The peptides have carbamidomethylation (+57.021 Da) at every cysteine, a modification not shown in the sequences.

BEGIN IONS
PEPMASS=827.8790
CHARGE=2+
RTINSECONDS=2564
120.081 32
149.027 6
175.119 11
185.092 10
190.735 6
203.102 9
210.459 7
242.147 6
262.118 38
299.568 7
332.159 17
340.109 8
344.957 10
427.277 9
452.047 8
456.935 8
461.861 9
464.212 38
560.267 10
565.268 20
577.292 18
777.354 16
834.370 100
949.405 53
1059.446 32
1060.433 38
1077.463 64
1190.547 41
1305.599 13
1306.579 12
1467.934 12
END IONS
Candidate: TTFNIQDGPDFQDR picked at isotope +1 (confidence 90%)
Monoisotopic mass: 1652.7431 Da | Backbone bonds with an ion: 8 of 13 | Observed mass: 1653.743 Da (M+1 peak) | Residues whose order the peaks leave open: F3-N4, P9-D10, F11-D13
Assigned peaks:
mz,ion
120.081,imm. F
175.119,y1
185.092,b2-18
203.102,b2
262.118,int. FN
332.159,b3-18
464.212,b4
560.267,b5-17
565.268,y4
577.292,b5
777.354,y6
834.370,y7
949.405,y8
1059.446,y9-18
1060.433,y9-17
1077.463,y9
1190.547,y10

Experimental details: Sample origin: Homo sapiens. Fragmentation | HCD.